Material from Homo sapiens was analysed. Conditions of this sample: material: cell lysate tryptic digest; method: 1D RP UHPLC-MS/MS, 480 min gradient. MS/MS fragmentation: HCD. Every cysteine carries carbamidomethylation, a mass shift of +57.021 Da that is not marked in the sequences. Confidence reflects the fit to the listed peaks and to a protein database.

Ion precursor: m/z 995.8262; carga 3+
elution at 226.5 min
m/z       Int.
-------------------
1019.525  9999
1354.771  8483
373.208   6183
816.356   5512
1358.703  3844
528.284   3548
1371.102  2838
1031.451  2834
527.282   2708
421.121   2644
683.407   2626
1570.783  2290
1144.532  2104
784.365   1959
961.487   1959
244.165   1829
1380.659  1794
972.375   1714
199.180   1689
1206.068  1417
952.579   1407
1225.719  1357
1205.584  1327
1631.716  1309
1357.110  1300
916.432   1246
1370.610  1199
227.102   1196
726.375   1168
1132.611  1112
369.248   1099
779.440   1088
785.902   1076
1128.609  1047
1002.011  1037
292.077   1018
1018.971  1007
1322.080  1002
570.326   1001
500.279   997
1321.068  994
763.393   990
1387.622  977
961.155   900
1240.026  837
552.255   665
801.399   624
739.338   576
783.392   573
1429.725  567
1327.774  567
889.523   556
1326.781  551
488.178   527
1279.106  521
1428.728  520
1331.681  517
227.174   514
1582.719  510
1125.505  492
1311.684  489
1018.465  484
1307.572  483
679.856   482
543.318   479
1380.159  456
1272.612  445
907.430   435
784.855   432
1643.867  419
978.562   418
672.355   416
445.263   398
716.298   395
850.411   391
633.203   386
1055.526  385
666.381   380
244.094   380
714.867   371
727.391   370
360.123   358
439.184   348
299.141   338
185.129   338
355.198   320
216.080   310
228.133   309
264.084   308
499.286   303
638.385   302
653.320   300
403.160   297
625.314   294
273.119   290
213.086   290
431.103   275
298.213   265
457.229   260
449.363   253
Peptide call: LLTTFPRPVTVEPM[Oxidation]DQLDDEEGLPEK (confident, 99%)
Molecular formula: C131H209N31O46S
Backbone bonds with an ion: 14 of 25
Residues whose order the peaks leave open: P6-V11, P13-M14, G22-L23, P24-K26
Ion assignments: y(3) at 373.208, y(5) at 543.318, y(6) at 672.355, y(7) at 801.399, y(8) at 916.432, y(9) at 1031.451, y(10) at 1144.532, y(11) at 1272.612, y(12) at 1387.622, y(14) at 1631.716, y(14)(2+) at 816.356, y(21)(2+) at 1205.584, y(22)(2+) at 1279.106, y(24)(2+) at 1380.159, b(2) at 227.174, b(11) at 1225.719, b(12) at 1354.771, y(3)-H2O at 355.198, y(7)-H2O at 783.392, y(7)-NH3 at 784.365, y(12)-NH3 at 1370.610, a(2) at 199.180, a(12) at 1326.781, int(PM[Oxidation]D) at 360.123, int(PM[Oxidation]DQ) at 488.178, a(12)+i at 1327.774